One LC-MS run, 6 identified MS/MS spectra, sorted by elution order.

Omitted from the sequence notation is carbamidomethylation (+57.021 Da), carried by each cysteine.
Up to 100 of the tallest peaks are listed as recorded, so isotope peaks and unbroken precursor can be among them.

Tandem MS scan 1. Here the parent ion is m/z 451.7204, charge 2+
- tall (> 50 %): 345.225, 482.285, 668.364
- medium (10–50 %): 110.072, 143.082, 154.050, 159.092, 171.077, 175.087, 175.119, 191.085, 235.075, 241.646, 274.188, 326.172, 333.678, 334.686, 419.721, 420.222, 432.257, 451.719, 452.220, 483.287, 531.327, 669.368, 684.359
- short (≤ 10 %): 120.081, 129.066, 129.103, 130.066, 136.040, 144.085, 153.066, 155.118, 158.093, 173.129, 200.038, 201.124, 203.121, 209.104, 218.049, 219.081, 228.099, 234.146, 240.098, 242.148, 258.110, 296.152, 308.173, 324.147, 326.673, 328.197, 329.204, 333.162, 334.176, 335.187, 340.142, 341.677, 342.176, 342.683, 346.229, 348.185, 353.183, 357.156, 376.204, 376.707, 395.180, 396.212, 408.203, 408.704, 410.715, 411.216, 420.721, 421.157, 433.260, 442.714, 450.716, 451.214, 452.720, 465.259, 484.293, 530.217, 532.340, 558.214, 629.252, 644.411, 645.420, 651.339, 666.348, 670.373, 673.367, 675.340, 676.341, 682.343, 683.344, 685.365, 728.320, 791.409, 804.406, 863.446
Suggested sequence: SM(ox)WHAVR (confidence 99%)
Modified residues: oxidation on M2
Elemental formula: C39H59N13O10S
Error: +3.8 ppm
Protein's organism: Homo sapiens
Marked peaks: {"175.119": "y1", "274.188": "y2", "345.225": "y3", "482.285": "y4", "241.646": "y4^2+", "668.364": "y5", "334.686": "y5^2+", "408.203": "y6^2+", "235.075": "b2", "421.157": "b3", "558.214": "b4", "629.252": "b5", "728.320": "b6", "158.093": "y1-17", "328.197": "y3-17", "465.259": "y4-17", "651.339": "y5-17", "326.172": "y5-17^2+", "376.204": "y6-64^2+", "171.077": "b2-64", "357.156": "b3-64", "530.217": "a4", "419.721": "p-64^2+", "442.714": "p-18^2+", "451.719": "p^2+", "209.104": "internal HA", "296.152": "internal WH-28", "308.173": "internal HAV", "324.147": "internal WH", "110.072": "imm(H)", "159.092": "imm(W)", "242.148": "y4^2+ isotope", "326.673": "y5-17^2+ isotope", "335.187": "y5^2+ isotope", "346.229": "y3 isotope", "376.707": "y6-64^2+ isotope", "408.704": "y6^2+ isotope", "420.222": "p-64^2+ isotope", "420.721": "p-64^2+ 2nd isotope", "452.220": "p^2+ isotope", "452.720": "p^2+ 2nd isotope", "483.287": "y4 isotope", "484.293": "y4 2nd isotope", "669.368": "y5 isotope", "670.373": "y5 2nd isotope"}

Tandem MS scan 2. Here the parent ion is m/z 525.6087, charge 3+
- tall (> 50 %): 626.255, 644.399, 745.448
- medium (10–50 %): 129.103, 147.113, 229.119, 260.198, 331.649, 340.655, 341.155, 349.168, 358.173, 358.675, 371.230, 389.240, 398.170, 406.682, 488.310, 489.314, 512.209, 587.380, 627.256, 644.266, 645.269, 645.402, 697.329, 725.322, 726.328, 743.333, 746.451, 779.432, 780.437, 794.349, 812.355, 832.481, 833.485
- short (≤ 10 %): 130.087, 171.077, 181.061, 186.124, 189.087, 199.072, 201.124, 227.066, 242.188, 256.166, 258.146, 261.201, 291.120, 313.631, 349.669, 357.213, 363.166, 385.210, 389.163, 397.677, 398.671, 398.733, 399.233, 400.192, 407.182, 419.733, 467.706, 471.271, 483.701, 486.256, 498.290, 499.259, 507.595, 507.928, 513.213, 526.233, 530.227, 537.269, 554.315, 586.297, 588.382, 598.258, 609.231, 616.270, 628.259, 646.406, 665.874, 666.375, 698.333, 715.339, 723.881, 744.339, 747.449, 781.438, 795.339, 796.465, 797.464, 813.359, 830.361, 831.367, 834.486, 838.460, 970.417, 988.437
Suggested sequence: EDERNVSTGVVELK (confidence 99%)
Modified residues: none
Elemental formula: C65H111N19O26
Error: +6.0 ppm
Protein's organism: Homo sapiens
Marked peaks: {"147.113": "y1", "260.198": "y2", "389.240": "y3", "488.310": "y4", "587.380": "y5", "644.399": "y6", "745.448": "y7", "832.481": "y8", "665.874": "y12^2+", "530.227": "b4", "644.266": "b5", "743.333": "b6", "830.361": "b7", "988.437": "b9", "129.103": "y1-18", "130.087": "y1-17", "242.188": "y2-18", "371.230": "y3-18", "227.066": "b2-18", "512.209": "b4-18", "626.255": "b5-18", "313.631": "b5-18^2+", "725.322": "b6-18", "363.166": "b6-18^2+", "812.355": "b7-18", "406.682": "b7-18^2+", "970.417": "b9-18", "616.270": "a5", "715.339": "a6", "171.077": "internal ST-18", "189.087": "internal ST", "201.124": "internal VE-28", "229.119": "internal VE", "256.166": "internal GVV", "258.146": "internal TGV", "357.213": "internal TGVV", "385.210": "internal GVVE", "400.192": "internal ERN", "261.201": "y2 isotope", "407.182": "b7-18^2+ isotope", "489.314": "y4 isotope", "513.213": "b4-18 isotope", "588.382": "y5 isotope", "627.256": "b5-18 isotope", "628.259": "b5-18 2nd isotope", "645.269": "b5 isotope", "645.402": "y6 isotope", "646.406": "y6 2nd isotope", "666.375": "y12^2+ isotope", "726.328": "b6-18 isotope", "744.339": "b6 isotope", "746.451": "y7 isotope", "747.449": "y7 2nd isotope", "813.359": "b7-18 isotope", "831.367": "b7 isotope", "833.485": "y8 isotope", "834.486": "y8 2nd isotope"}

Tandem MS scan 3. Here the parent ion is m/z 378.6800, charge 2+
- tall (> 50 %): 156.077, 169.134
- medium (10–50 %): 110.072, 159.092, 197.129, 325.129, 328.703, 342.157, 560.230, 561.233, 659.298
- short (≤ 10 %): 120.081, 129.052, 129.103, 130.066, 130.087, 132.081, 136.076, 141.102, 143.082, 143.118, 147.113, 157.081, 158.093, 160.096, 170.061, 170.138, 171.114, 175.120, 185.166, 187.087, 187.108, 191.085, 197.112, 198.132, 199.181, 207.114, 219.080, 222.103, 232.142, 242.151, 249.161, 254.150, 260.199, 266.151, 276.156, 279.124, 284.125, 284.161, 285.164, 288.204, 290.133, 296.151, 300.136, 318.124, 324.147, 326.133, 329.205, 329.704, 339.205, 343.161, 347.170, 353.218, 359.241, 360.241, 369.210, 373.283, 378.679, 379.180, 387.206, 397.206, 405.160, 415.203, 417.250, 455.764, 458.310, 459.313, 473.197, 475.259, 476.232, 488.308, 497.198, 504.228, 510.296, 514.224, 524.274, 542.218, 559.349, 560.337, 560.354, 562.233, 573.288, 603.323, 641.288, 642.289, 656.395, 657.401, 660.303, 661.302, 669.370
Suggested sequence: PVSMWH (confidence 98%)
Modified residues: none
Elemental formula: C35H49N9O8S
Error: +3.9 ppm
Protein's organism: Homo sapiens
Marked peaks: {"156.077": "y1", "342.157": "y2", "473.197": "y3", "560.230": "y4", "659.298": "y5", "197.129": "b2", "284.161": "b3", "415.203": "b4", "324.147": "y2-18", "542.218": "y4-18", "641.288": "y5-18", "266.151": "b3-18", "169.134": "a2", "387.206": "a4", "378.679": "p^2+", "187.108": "internal VS", "191.085": "internal SM-28", "219.080": "internal SM", "405.160": "internal SMW", "504.228": "internal VSMW", "110.072": "imm(H)", "159.092": "imm(W)", "157.081": "y1 isotope", "160.096": "imm(W) isotope", "170.138": "a2 isotope", "198.132": "b2 isotope", "285.164": "b3 isotope", "343.161": "y2 isotope", "379.180": "p^2+ isotope", "561.233": "y4 isotope", "562.233": "y4 2nd isotope", "642.289": "y5-18 isotope", "660.303": "y5 isotope", "661.302": "y5 2nd isotope"}

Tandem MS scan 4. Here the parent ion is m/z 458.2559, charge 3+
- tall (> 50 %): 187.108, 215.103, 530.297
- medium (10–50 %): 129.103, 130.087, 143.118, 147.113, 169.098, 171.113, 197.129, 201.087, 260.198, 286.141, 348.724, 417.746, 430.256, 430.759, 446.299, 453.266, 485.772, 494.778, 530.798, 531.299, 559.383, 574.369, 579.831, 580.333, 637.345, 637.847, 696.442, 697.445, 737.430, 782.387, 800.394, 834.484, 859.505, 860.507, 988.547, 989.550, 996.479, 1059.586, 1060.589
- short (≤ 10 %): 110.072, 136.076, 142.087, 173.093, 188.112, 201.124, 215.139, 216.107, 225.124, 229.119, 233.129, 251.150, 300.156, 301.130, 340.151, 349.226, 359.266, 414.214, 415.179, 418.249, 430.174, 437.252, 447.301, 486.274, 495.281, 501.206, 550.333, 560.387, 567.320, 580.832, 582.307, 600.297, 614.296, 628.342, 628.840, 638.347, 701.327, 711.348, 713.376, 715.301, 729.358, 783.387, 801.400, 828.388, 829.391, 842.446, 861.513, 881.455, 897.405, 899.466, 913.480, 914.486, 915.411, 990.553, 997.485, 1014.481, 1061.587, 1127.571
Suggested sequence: VDVAEYHLSVIK (confidence 99%)
Modified residues: none
Elemental formula: C63H101N15O19
Error: +4.4 ppm
Protein's organism: Homo sapiens
Marked peaks: {"147.113": "y1", "260.198": "y2", "359.266": "y3", "446.299": "y4", "559.383": "y5", "696.442": "y6", "348.724": "y6^2+", "859.505": "y7", "430.256": "y7^2+", "988.547": "y8", "494.778": "y8^2+", "1059.586": "y9", "530.297": "y9^2+", "579.831": "y10^2+", "637.345": "y11^2+", "215.103": "b2", "129.103": "y1-18", "130.087": "y1-17", "215.139": "y4-17^2+", "485.772": "y8-18^2+", "628.342": "y11-18^2+", "996.479": "b9-18", "187.108": "a2", "143.118": "internal VA-28", "171.113": "internal VA", "173.093": "internal AE-28", "201.087": "internal AE", "201.124": "internal LS", "251.150": "internal HL", "286.141": "internal DVA", "300.156": "internal VAE", "301.130": "internal YH", "414.214": "internal YHL", "430.174": "internal EYH", "437.252": "internal HLSV", "110.072": "imm(H)", "136.076": "imm(Y)", "188.112": "a2 isotope", "216.107": "b2 isotope", "349.226": "y6^2+ isotope", "430.759": "y7^2+ isotope", "447.301": "y4 isotope", "486.274": "y8-18^2+ isotope", "495.281": "y8^2+ isotope", "530.798": "y9^2+ isotope", "531.299": "y9^2+ 2nd isotope", "560.387": "y5 isotope", "580.333": "y10^2+ isotope", "580.832": "y10^2+ 2nd isotope", "628.840": "y11-18^2+ isotope", "637.847": "y11^2+ isotope", "638.347": "y11^2+ 2nd isotope", "697.445": "y6 isotope", "860.507": "y7 isotope", "861.513": "y7 2nd isotope", "989.550": "y8 isotope", "990.553": "y8 2nd isotope", "997.485": "b9-18 isotope", "1060.589": "y9 isotope", "1061.587": "y9 2nd isotope"}

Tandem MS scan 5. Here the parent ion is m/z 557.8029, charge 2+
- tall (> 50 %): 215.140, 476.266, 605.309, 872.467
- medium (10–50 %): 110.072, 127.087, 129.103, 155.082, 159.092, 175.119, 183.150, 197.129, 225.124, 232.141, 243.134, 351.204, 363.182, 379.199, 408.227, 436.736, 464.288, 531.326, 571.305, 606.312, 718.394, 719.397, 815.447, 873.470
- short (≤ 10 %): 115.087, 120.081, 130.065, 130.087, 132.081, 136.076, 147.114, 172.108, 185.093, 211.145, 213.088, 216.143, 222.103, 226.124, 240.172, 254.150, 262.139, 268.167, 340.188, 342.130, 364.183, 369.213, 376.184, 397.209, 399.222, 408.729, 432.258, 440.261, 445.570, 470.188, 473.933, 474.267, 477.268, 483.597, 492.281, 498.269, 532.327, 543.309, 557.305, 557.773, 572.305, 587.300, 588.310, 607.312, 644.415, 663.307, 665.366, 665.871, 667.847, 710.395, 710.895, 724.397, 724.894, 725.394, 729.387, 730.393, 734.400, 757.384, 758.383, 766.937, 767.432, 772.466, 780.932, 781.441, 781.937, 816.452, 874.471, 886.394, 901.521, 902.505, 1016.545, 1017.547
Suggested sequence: ELGPLELMGR (confidence 99%)
Modified residues: none
Elemental formula: C48H83N13O15S
Error: +5.4 ppm
Protein's organism: Homo sapiens
Marked peaks: {"175.119": "y1", "232.141": "y2", "363.182": "y3", "476.266": "y4", "605.309": "y5", "718.394": "y6", "815.447": "y7", "408.227": "y7^2+", "872.467": "y8", "436.736": "y8^2+", "243.134": "b2", "397.209": "b4", "587.300": "y5-18", "399.222": "y7-18^2+", "225.124": "b2-18", "379.199": "b4-18", "492.281": "b5-18", "215.140": "a2", "369.213": "a4", "127.087": "internal GP-28", "155.082": "internal GP", "183.150": "internal PL-28", "211.145": "internal PL", "268.167": "internal LGP", "340.188": "internal PLE", "216.143": "a2 isotope", "364.183": "y3 isotope", "408.729": "y7^2+ isotope", "477.268": "y4 isotope", "606.312": "y5 isotope", "607.312": "y5 2nd isotope", "719.397": "y6 isotope", "816.452": "y7 isotope", "873.470": "y8 isotope", "874.471": "y8 2nd isotope"}

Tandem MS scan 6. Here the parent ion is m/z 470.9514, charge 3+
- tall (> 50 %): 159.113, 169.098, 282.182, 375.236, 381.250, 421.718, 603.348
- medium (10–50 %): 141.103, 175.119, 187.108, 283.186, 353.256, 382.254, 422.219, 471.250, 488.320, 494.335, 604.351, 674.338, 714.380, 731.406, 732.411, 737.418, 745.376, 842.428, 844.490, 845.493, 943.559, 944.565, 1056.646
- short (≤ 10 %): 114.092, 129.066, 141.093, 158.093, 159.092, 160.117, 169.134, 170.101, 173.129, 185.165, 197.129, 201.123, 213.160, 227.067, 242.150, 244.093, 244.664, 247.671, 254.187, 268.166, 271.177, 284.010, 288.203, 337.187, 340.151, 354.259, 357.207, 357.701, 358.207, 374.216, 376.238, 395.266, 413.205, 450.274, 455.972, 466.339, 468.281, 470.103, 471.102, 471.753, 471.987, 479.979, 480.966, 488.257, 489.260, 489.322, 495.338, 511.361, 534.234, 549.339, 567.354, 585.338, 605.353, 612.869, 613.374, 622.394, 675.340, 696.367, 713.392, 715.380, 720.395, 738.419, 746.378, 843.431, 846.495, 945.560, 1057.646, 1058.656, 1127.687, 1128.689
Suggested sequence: SVPAIVLQDLSLR (confidence 99%)
Modified residues: none
Elemental formula: C63H111N17O19
Error: +5.8 ppm
Protein's organism: Homo sapiens
Marked peaks: {"175.119": "y1", "288.203": "y2", "375.236": "y3", "488.320": "y4", "244.664": "y4^2+", "603.348": "y5", "731.406": "y6", "844.490": "y7", "943.559": "y8", "1056.646": "y9", "1127.687": "y10", "612.869": "y11^2+", "187.108": "b2", "468.281": "b5", "567.354": "b6", "158.093": "y1-17", "271.177": "y2-17", "585.338": "y5-18", "713.392": "y6-18", "714.380": "y6-17", "169.098": "b2-18", "337.187": "b4-18", "450.274": "b5-18", "549.339": "b6-18", "159.113": "a2", "169.134": "internal VP-28", "173.129": "internal LS-28", "185.165": "internal IV-28", "197.129": "internal VP", "201.123": "internal LS", "213.160": "internal IV", "242.150": "internal LQ", "244.093": "internal QD", "268.166": "internal VPA", "282.182": "internal PAI", "381.250": "internal VPAI", "494.335": "internal PAIVL", "622.394": "internal PAIVLQ", "160.117": "a2 isotope", "170.101": "b2-18 isotope", "283.186": "internal PAI isotope", "376.238": "y3 isotope", "382.254": "internal VPAI isotope", "489.322": "y4 isotope", "495.338": "internal PAIVL isotope", "604.351": "y5 isotope", "605.353": "y5 2nd isotope", "613.374": "y11^2+ isotope", "715.380": "y6-17 isotope", "732.411": "y6 isotope", "845.493": "y7 isotope", "846.495": "y7 2nd isotope", "944.565": "y8 isotope", "945.560": "y8 2nd isotope", "1057.646": "y9 isotope", "1058.656": "y9 2nd isotope", "1128.689": "y10 isotope"}

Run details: Sample species: Homo sapiens. Fragmentation by HCD.